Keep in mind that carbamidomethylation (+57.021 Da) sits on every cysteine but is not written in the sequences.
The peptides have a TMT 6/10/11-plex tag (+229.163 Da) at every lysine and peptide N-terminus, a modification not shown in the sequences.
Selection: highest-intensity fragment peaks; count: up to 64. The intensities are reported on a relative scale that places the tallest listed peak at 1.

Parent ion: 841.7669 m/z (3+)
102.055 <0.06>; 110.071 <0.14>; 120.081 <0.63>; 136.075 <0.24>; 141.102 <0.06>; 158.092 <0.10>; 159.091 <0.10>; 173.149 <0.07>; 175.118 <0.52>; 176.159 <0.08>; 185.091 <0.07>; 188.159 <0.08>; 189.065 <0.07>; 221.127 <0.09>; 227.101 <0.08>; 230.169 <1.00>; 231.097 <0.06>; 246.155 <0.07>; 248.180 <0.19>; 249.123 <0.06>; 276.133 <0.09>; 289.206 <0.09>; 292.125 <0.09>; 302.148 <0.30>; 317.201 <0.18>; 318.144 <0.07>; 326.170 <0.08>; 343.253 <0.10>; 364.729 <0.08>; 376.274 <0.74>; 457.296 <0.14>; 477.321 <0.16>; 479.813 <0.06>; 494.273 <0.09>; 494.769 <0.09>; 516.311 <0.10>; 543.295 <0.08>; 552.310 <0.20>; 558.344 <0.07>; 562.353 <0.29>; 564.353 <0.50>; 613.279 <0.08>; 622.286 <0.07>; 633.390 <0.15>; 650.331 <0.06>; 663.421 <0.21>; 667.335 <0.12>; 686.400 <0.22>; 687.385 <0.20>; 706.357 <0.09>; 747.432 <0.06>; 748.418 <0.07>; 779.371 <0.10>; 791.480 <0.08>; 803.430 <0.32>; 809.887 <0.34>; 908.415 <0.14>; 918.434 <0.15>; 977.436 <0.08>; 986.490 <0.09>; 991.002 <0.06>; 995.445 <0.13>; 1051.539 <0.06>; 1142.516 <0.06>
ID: SPEYPDGRDIIVIGN(+0.98)DITYR (high, 85%)
Chemical formula: C109[13C]4H176N27[15N]O37
Precursor mass error: -2.7 ppm
Explained intensity: 33%
Backbone bonds with an ion: 8 of 19
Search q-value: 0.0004
Protein: Acetyl-CoA carboxylase 1 (Acaca, Q5SWU9)
Location: 1667-1686
Taxon: Mus musculus
Measured neutral mass: 2522.279 Da
Stretches of unproven order: P2-E3, P5-D6, G7-I11, V12-N15, I17-Y19
Peak annotations: 102.055 (Imm-E) | 136.075 (Imm-Y) | 158.092 (y1-NH3) | 175.118 (y1) | 230.169 (whole tag) | 289.206 (a1) | 317.201 (b1) | 543.295 (b3) | 552.310 (y4) | 667.335 (y5) | 706.357 (b4) | 803.430 (y14²⁺) | 918.434 (b6) | 986.490 (b16²⁺) | 991.002 (y17²⁺) | 1051.539 (y9)

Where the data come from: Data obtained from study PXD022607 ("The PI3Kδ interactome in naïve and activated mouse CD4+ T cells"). Species: Mus musculus. Experimental condition: material: CD4+ T cell blasts; extract: streptavidin affinity purification; mixed: p110δ-AviTag vs control pull-down, unstimulated vs TCR-stimulated. The digest was prepared with trypsin. Which instrument and fragmentation? Q Exactive Plus and HCD.